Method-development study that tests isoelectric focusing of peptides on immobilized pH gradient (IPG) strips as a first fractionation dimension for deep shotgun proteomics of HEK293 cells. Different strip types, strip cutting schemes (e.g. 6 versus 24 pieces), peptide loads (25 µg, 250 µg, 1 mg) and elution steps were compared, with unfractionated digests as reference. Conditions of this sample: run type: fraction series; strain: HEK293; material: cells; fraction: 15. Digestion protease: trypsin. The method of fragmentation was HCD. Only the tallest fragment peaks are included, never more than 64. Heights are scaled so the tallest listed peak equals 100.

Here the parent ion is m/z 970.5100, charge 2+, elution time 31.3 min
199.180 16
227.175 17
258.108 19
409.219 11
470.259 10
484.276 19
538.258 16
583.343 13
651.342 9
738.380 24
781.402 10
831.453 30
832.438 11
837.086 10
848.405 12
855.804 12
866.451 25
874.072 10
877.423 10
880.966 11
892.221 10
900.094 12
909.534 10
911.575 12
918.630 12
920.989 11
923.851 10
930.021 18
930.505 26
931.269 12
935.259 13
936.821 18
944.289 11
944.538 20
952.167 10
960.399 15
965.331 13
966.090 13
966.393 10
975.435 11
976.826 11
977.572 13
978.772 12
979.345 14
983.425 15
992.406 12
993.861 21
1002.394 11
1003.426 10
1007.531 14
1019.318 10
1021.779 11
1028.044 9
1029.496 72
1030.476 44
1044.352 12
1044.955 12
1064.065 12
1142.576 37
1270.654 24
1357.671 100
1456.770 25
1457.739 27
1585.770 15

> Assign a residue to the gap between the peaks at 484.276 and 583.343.
For a gap of 99.067, the match is valine (V), with residue mass 99.068.

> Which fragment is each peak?
y3 409.219 | y4 538.258 | y5 651.342 | y6 738.380 | y7 866.451 | y8 1029.496 | y9 1142.576 | y10 1270.654 | y11 1357.671 | y12 1456.770 | y13 1585.770 | b2 227.175 | b4 484.276 | b5 583.343 | y14-H2O^2 848.405 | b7-NH3 781.402 | a2 199.180 | int. QQ(+0.98) 258.108 | int. LQQ(+0.98)V 470.259

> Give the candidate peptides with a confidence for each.
LLQQ(+0.98)VSQIYQSIEFSR (prob. 85%); else LLQ(+0.98)QVSQIYQSIEFSR (prob. 10%)
Localization is not certain.

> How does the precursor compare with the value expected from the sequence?
theoretical_mz=970.5098; error=+0.2 ppm.

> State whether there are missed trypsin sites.
No missed cleavages.